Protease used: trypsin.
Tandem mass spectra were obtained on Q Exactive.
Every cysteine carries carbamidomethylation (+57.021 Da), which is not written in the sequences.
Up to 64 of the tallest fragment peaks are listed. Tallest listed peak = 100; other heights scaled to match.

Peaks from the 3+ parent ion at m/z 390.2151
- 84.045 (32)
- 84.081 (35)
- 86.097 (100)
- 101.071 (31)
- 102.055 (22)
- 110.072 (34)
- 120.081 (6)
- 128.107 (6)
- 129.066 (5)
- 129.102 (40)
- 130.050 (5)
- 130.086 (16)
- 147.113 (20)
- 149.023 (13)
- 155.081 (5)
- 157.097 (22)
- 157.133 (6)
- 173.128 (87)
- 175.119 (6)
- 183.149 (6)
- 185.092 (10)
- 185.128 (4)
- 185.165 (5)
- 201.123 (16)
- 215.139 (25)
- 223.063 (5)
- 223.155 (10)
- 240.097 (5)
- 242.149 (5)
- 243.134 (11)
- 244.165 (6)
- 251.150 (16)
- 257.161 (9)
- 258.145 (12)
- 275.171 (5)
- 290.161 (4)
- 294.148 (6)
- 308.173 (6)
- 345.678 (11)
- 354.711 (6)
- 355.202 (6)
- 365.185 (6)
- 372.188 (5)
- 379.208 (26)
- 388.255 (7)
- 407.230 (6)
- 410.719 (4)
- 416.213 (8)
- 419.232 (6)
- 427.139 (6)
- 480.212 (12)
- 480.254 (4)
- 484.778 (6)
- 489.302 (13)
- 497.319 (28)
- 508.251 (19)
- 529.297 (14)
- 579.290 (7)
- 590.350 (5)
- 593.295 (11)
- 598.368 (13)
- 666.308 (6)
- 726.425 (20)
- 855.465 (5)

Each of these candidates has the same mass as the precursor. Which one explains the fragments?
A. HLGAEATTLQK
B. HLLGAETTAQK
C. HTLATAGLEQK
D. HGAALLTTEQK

A, sequence HLGAEATTLQK. In terms of matched b and y ions, the counts are 10 for A, 3 for B, 2 for C and 2 for D.

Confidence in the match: high
Explained peaks: [(84.045, "imm E-H2O"), (84.081, "imm K-NH3"), (86.097, "imm L/I"), (101.071, "imm Q"), (102.055, "imm E"), (110.072, "imm H"), (129.102, "y1-H2O"), (130.086, "y1-NH3"), (147.113, "y1"), (223.155, "a2"), (242.149, "internal LGA"), (251.150, "b2"), (257.161, "y2-H2O"), (258.145, "y2-NH3"), (275.171, "y2"), (290.161, "b3-H2O"), (308.173, "b3"), (379.208, "b4"), (388.255, "y3"), (480.254, "a5"), (489.302, "y4"), (508.251, "b5"), (579.290, "b6"), (590.350, "y5")]
Looks chimeric with: TVLEQTPRPK, 3+, precursor 390.23. Ions: b2 201.123, y2 244.165, y4 497.319, y5 598.368, y6 726.425, y7 855.465